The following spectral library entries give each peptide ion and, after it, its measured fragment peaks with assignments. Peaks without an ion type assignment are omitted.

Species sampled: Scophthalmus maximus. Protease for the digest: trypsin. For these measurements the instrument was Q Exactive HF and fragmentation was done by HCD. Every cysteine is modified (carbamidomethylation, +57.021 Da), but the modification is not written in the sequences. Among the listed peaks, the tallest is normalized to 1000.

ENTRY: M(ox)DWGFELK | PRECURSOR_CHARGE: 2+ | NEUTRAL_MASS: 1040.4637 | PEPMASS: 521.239
Ion m/z	RA	label
120.081	478	immonium F
129.102	367	y1-H2O+
130.086	283	y1-NH3+
147.113	580	y1+
159.092	385	immonium W
260.197	376	y2+
263.069	381	b2+
334.141	177	GFE internal
449.151	162	b3+
489.239	511	parent-CH4SO++
593.330	1000	y5+
779.407	496	y6+
894.433	345	y7+
How sure: 0.99

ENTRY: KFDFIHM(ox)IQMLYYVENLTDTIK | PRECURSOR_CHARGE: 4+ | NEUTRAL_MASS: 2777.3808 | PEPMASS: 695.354
Ion m/z	RA	label
110.071	40	immonium H
120.081	74	immonium F
129.102	95	y1-H2O+
136.076	1000	immonium Y
147.113	63	y1+
201.123	60	VE-CO internal
229.119	62	VE internal
235.145	66	YV-CO internal
263.140	45	YV internal
361.244	43	y3+
476.273	81	y4+
577.319	249	y5+
588.797	185	b9++
654.317	392	b10++
690.398	148	y6+
710.859	492	b11++
787.422	50	y7-NH3+
792.391	469	b12++
804.444	292	y7+
873.924	179	b13++
916.470	108	y8-NH3+
923.455	53	b14++
933.487	335	y8+
1032.562	110	y9+
1176.596	38	b9+
1195.615	50	y10+
How sure: 0.99

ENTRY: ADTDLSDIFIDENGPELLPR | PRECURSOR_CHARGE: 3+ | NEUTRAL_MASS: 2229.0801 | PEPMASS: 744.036
Ion m/z	RA	label
120.081	1000	immonium F
175.119	341	y1+
187.072	314	b2+
189.088	193	DT-CO internal
201.125	259	LS internal
217.083	284	DT internal
229.119	230	DL internal
233.164	182	IF-CO internal
261.158	178	IF internal
272.171	902	y2+
362.724	303	y6++
376.183	184	DIF internal
385.258	463	y3+
498.339	333	y4+
724.432	592	y6+
781.459	642	y7+
831.365	171	b8+
878.480	285	y8-NH3+
895.496	420	y8+
1007.535	232	y9-NH3+
1122.552	479	y10-NH3+
1139.567	543	y10+
How sure: 0.99

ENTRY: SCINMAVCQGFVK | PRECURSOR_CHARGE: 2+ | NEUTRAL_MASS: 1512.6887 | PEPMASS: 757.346
Ion m/z	RA	label
129.102	189	y1-H2O+
130.087	43	y1-NH3+
147.113	161	y1+
220.074	147	a2+
228.134	61	IN internal
246.182	57	y2+
248.070	1000	b2+
317.130	45	NMA internal
361.154	128	b3+
388.166	57	CIN internal
450.271	163	y4+
475.199	154	b4+
561.306	48	y5-NH3+
578.332	98	y5+
606.236	134	b5+
660.250	68	b6-NH3+
677.274	51	b6+
738.361	552	y6+
837.427	460	y7+
908.468	790	y8+
1039.506	397	y9+
1136.516	99	y10-NH3+
1153.550	766	y10+
1249.614	75	y11-NH3+
1266.635	323	y11+
How sure: 0.90

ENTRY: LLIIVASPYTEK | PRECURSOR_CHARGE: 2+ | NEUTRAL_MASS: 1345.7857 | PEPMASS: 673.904
Ion m/z	RA	label
129.102	168	y1-H2O+
136.076	305	immonium Y
147.113	181	y1+
199.180	695	a2+
227.175	1000	b2+
258.143	110	y2-H2O+
340.259	379	b3+
453.345	96	b4+
637.319	304	y5+
724.353	328	y6+
795.388	547	y7+
894.457	766	y8+
1007.544	572	y9+
1120.619	276	y10+
How sure: 0.99